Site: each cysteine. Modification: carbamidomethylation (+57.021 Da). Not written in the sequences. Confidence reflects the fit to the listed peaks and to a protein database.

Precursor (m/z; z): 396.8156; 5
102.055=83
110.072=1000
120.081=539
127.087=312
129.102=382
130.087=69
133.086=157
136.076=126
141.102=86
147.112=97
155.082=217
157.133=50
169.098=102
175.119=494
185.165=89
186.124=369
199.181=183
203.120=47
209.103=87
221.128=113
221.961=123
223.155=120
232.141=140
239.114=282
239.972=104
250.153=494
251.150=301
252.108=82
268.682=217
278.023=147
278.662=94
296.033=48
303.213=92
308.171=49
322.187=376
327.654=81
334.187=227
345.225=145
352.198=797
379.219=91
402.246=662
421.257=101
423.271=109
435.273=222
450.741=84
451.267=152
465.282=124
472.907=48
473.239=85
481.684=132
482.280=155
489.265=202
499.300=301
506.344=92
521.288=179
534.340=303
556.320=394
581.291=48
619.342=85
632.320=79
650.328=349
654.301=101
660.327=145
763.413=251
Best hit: ITHLVPGTFNHLESMKR, probability 99%
Formula: C88H142N26O24S | Calculated mass: 1979.0411 Da | Mass error: +0.3 ppm | Matched intensity: 37% | Cleavages seen: 11 of 16 | Protein match: Peroxidasin homolog (PXDN, Q92626) | Position in protein: 170-186 | Precursor neutral mass: 1979.042 Da | Order not shown by the fragments: I1-H3, G7-T8, F9-N10, S14-M15
Marked peaks:
102.055 imm(E)
110.072 imm(H)
120.081 imm(F)
175.119 y1
303.213 y2
334.187 b3-H2O
352.198 b3
450.741 y7++
451.267 int THLV
465.282 b4
472.907 y12+++
521.288 y4
581.291 y9++
632.320 y5-H2O
650.328 y5
654.301 int PGTFNH
660.327 y11++
763.413 y6

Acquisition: Sample species: Homo sapiens. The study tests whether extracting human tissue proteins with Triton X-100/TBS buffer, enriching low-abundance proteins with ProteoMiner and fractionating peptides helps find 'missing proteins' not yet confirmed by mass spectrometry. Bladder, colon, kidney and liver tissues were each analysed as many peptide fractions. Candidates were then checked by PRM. Experimental condition: material: colon tissue; method: LC-MS/MS, Q Exactive HF. The sample was digested using trypsin. The fragments were produced by HCD.